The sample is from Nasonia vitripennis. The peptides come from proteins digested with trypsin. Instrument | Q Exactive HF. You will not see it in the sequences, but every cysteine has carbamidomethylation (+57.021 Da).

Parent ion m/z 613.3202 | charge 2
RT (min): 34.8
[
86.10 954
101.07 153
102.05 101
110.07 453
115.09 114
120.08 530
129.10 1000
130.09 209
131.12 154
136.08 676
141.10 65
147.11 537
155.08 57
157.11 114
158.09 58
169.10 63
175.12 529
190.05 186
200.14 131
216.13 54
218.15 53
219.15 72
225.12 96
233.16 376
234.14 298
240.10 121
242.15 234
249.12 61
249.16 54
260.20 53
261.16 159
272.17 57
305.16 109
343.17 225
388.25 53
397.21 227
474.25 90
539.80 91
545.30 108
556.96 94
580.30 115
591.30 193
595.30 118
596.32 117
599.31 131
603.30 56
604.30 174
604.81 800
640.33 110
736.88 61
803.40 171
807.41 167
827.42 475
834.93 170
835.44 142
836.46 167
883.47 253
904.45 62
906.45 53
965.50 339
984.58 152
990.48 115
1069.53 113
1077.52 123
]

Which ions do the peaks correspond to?
* 175.12 = y1 +R
* 883.47 = y7
* 1069.53 = y9 +GE
* 343.17 = b3 +RGE
* 640.33 = b6 +PTV
* 803.40 = b7 +Y
* 904.45 = b8 +T
* 157.11 = y1-H2O
* 158.09 = y1-NH3
* 305.16 = y2-NH3
* 604.81 = precursor-NH3++
* 102.05 = E immonium
* 120.08 = F immonium
* 136.08 = Y immonium

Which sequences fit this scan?
RGEPTVYTFR
Match confidence: secure
Could also be: n/a

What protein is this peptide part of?
DRBM domain-containing protein (A0A7M7QEL7), residues 292 to 301 (shared; other genes: 1).

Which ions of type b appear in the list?
b3, b6, b7 and b8.

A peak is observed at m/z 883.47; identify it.
m/z 883.47 is y7: the last 7 residues (PTVYTFR), charge 1+.